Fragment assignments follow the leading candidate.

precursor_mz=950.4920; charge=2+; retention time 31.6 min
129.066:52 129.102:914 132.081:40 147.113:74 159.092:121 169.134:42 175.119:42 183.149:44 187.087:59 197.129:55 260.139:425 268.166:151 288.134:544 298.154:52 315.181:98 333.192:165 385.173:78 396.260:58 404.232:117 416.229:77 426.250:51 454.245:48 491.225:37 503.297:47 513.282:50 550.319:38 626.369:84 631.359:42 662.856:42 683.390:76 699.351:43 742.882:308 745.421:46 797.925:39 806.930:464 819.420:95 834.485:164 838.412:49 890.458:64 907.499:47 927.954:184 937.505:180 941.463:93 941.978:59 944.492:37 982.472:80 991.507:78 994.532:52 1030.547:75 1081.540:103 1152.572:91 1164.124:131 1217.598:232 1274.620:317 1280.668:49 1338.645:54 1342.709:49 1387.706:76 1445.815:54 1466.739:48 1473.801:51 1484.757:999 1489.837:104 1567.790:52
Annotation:
147.11  y1 +K
333.19  y2 +W
404.23  y3 +A
503.30  y4 +V
631.36  y5 +Q
819.42  y7 +GM
890.46  y8 +A
991.51  y9 +T
1217.60  y11 +PE
1274.62  y12 +G
1387.71  y13 +L
1484.76  y14 +P
742.88  y14++
806.93  y15++ +K
288.13  b2 +TW
416.23  b3 +K
513.28  b4 +P
626.37  b5 +L
683.39  b6 +G
699.35  b13++
1567.79  b15 +VA
129.10  y1-H2O
315.18  y2-H2O
1466.74  y14-H2O
797.93  y15-H2O++
260.14  a2
941.98  parent-NH3++
129.07  internal-AG
268.17  internal-PLG
385.17  internal-GPET
396.26  internal-KPLG
159.09  imm. W
Best match: TWKPLGPETAGMQVAWK
Match probability: 99%
Theoretical neutral mass: 1898.9713 Da | Precursor mass error: -1.0 ppm | Matched intensity: 73% | Backbone bonds with an ion: 13 of 16 | Species: Akkermansia muciniphila | Residues the ladder does not order: T1-W2, P7-E8, G11-M12

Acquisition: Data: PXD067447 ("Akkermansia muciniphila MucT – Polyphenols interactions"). The sample is from Akkermansia muciniphila ATCC BAA-835. Conditions of this sample: strain: MucT (ATCC BAA-835); material: cells; medium: basal medium; treatment: vehicle control; time: 21 h. Proteins were cut into peptides with trypsin. Measured on Orbitrap Exploris 480 (HCD).